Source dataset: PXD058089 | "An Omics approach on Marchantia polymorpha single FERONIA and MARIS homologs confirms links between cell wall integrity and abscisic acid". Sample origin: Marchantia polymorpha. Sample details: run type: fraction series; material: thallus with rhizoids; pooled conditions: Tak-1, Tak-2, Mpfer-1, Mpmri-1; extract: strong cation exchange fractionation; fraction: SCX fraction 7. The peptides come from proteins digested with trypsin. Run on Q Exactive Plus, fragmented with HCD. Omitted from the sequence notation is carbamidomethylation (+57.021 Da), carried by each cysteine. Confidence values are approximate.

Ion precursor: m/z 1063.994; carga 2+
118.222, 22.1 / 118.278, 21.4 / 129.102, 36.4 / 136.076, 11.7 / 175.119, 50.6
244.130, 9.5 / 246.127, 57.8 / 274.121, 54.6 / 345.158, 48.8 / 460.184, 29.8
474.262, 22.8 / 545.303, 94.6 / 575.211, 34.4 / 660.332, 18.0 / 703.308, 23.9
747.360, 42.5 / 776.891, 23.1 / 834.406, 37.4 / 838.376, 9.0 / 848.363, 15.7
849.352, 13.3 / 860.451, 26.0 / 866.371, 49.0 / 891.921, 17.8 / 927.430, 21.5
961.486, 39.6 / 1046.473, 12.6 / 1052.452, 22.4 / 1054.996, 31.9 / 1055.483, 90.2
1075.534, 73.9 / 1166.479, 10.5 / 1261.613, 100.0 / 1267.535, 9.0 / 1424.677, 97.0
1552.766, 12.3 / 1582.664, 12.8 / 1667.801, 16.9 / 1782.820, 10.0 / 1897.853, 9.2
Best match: CLADDKYWNTLSDAGLER, 99%
Modified residues: only the fixed ones | Chemical formula: C91H139N25O32S | Bond coverage: 14 of 17 | Source protein: Sucrose synthase (MARPO_0122s0057, A0A2R6W9W3) | Protein positions: 727-744 | Precursor neutral mass: 2125.973 Da | Stretches of unproven order: C1-L2, G15-E17
Marked peaks:
118.222, 22.1 = ? / 118.278, 21.4 = ? / 129.102, 36.4 = ? / 136.076, 11.7 = Y immonium / 175.119, 50.6 = y1
244.130, 9.5 = int. DK / 246.127, 57.8 = a2 / 274.121, 54.6 = b2 / 345.158, 48.8 = b3 / 460.184, 29.8 = b4
474.262, 22.8 = y4 / 545.303, 94.6 = y5 / 575.211, 34.4 = b5 / 660.332, 18.0 = y6 / 703.308, 23.9 = b6
747.360, 42.5 = y7 / 776.891, 23.1 = y13++ / 834.406, 37.4 = y14++ / 838.376, 9.0 = a7 / 848.363, 15.7 = b7-H2O
849.352, 13.3 = b7-NH3 / 860.451, 26.0 = y8 / 866.371, 49.0 = b7 / 891.921, 17.8 = y15++ / 927.430, 21.5 = y16++
961.486, 39.6 = y9 / 1046.473, 12.6 = ? / 1052.452, 22.4 = b8 / 1054.996, 31.9 = precursor-H2O++ / 1055.483, 90.2 = precursor-NH3++
1075.534, 73.9 = y10 / 1166.479, 10.5 = b9 / 1261.613, 100.0 = y11 / 1267.535, 9.0 = b10 / 1424.677, 97.0 = y12
1552.766, 12.3 = y13 / 1582.664, 12.8 = b13 / 1667.801, 16.9 = y14 / 1782.820, 10.0 = y15 / 1897.853, 9.2 = ?